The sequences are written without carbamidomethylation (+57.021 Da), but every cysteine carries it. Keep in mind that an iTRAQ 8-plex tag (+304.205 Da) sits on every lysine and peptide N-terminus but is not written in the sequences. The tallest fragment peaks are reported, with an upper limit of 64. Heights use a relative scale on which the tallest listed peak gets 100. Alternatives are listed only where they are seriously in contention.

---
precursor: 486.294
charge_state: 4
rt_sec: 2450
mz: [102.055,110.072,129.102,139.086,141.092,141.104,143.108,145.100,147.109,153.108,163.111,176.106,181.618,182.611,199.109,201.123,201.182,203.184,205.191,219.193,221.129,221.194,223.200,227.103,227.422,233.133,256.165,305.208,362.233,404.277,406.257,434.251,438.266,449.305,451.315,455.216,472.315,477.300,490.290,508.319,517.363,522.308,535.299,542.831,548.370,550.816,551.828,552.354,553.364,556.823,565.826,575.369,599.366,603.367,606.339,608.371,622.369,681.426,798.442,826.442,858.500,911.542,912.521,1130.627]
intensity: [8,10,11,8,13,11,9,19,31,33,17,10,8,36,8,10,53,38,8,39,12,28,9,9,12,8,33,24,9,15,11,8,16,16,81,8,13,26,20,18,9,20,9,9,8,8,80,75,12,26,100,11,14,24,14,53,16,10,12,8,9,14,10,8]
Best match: TEAIRPASIFTK 0.99
Chemical formula: C74[13C]14H148N22[15N]2O24
Intensity explained: 34%
Observed mass: 1941.147 Da
Fragment assignments: 102.055 E immonium; 305.208 intact tag; 406.257 b1; 438.266 b5^2; 451.315 y1; 522.308 b7^2; 535.299 b2; 552.354 y2; 556.823 b8-H2O^2; 565.826 b8^2; 603.367 y8-H2O^2; 606.339 b3; 622.369 b9^2; 681.426 y3-H2O; 858.500 b5-NH3; 1130.627 b8

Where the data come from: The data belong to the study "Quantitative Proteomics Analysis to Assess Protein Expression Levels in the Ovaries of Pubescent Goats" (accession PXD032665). The sample was taken from Capra hircus. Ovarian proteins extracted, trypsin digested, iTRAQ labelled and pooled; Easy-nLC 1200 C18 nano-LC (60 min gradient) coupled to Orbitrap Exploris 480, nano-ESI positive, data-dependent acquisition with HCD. Sample details: strain: Anhui white goat; material: ovary; itraq mix: prepubertal and pubertal ovaries. The proteins were cleaved with trypsin.